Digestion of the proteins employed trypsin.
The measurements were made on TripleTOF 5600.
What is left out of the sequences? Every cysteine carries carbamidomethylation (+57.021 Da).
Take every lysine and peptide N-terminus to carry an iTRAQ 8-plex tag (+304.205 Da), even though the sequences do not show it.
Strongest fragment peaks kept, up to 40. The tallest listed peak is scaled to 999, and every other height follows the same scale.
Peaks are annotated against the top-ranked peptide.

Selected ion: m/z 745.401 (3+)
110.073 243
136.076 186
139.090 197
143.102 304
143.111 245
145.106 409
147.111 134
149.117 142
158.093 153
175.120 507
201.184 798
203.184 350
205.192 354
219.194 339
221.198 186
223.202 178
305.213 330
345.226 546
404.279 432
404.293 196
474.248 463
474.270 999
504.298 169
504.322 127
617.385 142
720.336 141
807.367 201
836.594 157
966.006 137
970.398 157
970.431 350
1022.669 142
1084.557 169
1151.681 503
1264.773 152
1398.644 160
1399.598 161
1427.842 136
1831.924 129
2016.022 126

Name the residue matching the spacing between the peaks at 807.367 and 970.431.
The interval measures 163.064 and matches tyrosine (Y), residue mass 163.063.

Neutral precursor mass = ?
Take the m/z, subtract 1.00728, multiply what remains by 3, and you get 2233.181 Da.

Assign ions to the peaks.
175.120: y(1) +R
345.226: y(3) +GI
474.270: y(4) +E
720.336: y(6) +MD
807.367: y(7) +S
970.431: y(8) +Y
1398.644: y(12)
404.279: b(1) +V
836.594: b(2) +K
1151.681: b(5) +GEE
1264.773: b(6) +I
1427.842: b(7) +Y
158.093: y(1)-NH3
136.076: Imm-Y
305.213: cleaved tag

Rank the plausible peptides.
VKGEEIYSMDEGIR (firm, 99%)

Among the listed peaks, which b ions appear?
b1, b2, b5, b6 and b7.